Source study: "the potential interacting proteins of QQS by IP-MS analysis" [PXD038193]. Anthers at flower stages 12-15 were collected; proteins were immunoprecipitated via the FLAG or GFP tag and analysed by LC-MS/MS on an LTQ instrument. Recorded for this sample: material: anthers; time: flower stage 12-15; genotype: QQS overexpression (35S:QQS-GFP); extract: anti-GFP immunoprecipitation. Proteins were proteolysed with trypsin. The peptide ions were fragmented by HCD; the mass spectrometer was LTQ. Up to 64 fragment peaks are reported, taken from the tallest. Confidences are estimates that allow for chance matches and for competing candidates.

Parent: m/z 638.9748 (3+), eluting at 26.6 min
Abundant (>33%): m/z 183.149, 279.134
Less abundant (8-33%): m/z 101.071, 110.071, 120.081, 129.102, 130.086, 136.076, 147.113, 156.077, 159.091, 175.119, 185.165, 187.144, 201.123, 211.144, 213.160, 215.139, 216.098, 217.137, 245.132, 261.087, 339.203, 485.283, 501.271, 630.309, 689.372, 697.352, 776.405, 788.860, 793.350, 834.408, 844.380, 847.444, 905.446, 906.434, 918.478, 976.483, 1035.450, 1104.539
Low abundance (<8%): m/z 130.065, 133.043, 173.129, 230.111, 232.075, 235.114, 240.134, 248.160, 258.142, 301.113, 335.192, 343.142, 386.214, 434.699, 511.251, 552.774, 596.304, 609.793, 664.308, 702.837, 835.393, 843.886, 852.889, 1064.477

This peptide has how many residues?
It has 18 residues.

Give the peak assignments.
* 101.07 = immonium Q
* 110.07 = immonium H
* 120.08 = immonium F
* 129.10 = y1-H2O
* 130.09 = y1-NH3
* 147.11 = y1
* 159.09 = immonium W
* 183.15 = a2
* 211.14 = b2
* 216.10 = internal TN
* 248.16 = y2
* 301.11 = internal QGD
* 335.19 = y3
* 339.20 = b3
* 511.25 = b5
* 552.77 = y11++
* 596.30 = y5
* 697.35 = y6
* 702.84 = y13++
* 788.86 = y15++
* 834.41 = y7
* 843.89 = y16-H2O++
* 844.38 = y16-NH3++
* 852.89 = y16++
* 905.45 = y8
* 976.48 = y9
* 1064.48 = b11-NH3
* 1104.54 = y11

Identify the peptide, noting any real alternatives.
PIQGDWNGAAAHTNFSTK
Estimated confidence: high